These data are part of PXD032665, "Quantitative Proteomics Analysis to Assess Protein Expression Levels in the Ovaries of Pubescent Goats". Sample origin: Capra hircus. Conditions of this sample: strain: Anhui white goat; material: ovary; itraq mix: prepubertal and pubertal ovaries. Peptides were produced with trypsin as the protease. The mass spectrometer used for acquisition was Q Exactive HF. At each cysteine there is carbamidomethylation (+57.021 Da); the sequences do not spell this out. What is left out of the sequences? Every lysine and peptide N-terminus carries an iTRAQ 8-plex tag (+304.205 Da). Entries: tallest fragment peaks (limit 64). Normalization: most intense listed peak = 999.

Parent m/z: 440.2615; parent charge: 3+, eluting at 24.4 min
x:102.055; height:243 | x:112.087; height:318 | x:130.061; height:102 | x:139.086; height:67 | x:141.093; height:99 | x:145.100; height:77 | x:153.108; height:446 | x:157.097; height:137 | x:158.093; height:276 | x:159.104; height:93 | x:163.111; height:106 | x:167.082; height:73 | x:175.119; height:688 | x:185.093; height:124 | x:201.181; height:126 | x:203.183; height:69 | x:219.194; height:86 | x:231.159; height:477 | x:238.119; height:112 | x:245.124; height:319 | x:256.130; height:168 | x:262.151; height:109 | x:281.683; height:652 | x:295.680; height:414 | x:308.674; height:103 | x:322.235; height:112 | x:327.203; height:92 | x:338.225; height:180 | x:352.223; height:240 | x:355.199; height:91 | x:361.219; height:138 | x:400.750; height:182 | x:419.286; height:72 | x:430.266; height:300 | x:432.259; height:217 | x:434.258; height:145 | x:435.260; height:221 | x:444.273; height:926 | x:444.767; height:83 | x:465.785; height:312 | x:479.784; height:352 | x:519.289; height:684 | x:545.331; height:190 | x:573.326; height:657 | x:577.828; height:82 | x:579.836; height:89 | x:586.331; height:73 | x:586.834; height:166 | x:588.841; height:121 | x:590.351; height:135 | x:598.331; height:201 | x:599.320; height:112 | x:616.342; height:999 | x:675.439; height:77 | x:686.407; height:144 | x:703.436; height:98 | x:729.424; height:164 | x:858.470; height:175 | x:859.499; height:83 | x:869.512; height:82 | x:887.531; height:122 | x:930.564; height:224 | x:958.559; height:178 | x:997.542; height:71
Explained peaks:
- 175.119: y1
- 262.151: y2
- 361.219: y3
- 432.259: y4
- 519.289: y5
- 616.342: y6
- 308.674: y6++
- 729.424: y7
- 858.470: y8
- 231.159: b1++
- 590.351: b2
- 295.680: b2++
- 703.436: b3
- 352.223: b3++
- 400.750: b4++
- 887.531: b5
- 444.273: b5++
- 958.559: b6
- 479.784: b6++
- 158.093: y1-NH3
- 245.124: y2-NH3
- 598.331: y6-H2O
- 599.320: y6-NH3
- 573.326: b2-NH3
- 686.407: b3-NH3
- 869.512: b5-H2O
- 435.260: b5-H2O++
- 675.439: a3
- 930.564: a6
- 434.258: parent-H2O+++
- 157.097: PS-CO internal
- 167.082: PS-H2O internal
- 185.093: PS internal
- 238.119: PSA-H2O internal
- 256.130: PSA internal
- 355.199: PSAV internal
- 102.055: immonium E
- 112.087: immonium R-NH3
Call: RELPSAVSR, firm
PTMs: only the fixed ones
Theoretical neutral mass: 1317.7672 Da
Error: -3.4 ppm
Explained intensity: 72%
Cleavages seen: 8 of 8
Precursor neutral mass: 1317.763 Da
Specificity: one end was not made by the enzyme
Order taken from the database: none